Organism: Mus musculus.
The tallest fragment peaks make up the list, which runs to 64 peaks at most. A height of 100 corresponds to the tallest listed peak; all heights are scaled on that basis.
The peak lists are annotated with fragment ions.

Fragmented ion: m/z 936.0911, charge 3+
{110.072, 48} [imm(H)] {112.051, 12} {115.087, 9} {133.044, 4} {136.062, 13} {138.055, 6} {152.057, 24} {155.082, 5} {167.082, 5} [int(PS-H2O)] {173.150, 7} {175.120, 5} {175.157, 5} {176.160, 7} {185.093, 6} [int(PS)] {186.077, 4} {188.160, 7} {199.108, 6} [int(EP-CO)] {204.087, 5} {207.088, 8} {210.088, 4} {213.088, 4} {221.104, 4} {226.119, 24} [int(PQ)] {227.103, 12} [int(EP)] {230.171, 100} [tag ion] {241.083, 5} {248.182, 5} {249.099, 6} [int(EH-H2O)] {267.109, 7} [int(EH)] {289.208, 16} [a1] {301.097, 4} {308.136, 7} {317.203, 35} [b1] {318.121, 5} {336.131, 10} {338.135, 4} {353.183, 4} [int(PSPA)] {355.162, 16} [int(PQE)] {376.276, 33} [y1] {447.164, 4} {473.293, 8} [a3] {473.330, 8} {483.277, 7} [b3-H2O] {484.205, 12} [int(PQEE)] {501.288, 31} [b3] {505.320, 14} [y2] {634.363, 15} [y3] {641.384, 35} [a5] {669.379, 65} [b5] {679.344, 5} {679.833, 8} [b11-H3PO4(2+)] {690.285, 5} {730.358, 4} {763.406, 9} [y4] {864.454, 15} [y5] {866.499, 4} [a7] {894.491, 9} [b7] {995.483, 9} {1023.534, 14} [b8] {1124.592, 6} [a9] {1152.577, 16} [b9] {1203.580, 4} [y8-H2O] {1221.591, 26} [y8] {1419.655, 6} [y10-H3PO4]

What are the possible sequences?
(+229.16)-SPSPAPQEEHS(+79.97)EPEMTEEEK(+229.16) (prob. 0.99)